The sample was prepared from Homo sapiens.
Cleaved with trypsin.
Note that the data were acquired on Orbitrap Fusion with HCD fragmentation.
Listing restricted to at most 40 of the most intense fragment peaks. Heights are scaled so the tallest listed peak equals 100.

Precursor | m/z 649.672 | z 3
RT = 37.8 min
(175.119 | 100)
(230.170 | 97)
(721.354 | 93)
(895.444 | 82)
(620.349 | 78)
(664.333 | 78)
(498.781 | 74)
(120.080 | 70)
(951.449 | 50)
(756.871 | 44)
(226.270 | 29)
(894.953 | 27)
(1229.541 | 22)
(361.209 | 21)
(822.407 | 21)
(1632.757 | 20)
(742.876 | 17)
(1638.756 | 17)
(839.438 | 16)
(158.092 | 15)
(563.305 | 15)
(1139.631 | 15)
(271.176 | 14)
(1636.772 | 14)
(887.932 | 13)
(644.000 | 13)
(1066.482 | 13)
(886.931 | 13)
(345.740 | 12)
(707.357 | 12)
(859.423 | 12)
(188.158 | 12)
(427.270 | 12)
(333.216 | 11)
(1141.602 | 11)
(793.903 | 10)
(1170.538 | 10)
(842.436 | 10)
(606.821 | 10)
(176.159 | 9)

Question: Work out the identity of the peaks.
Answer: 175.12 = y1; 620.35 = y5; 822.41 = y7; 951.45 = y8; 1066.48 = y9; 1229.54 = y10; 793.90 = y11^2; 361.21 = b1; 498.78 = b4^2; 563.31 = b5^2; 606.82 = b6^2; 664.33 = b7^2; 721.35 = b8^2; 756.87 = b9^2; 158.09 = y1-NH3; 271.18 = y2-NH3; 333.22 = a1; 644.00 = p-NH3^3; 120.08 = immonium F; 230.17 = whole tag

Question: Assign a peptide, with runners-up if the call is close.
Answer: (+229.16)-MK(+229.16)YDESDNAFIR [99%]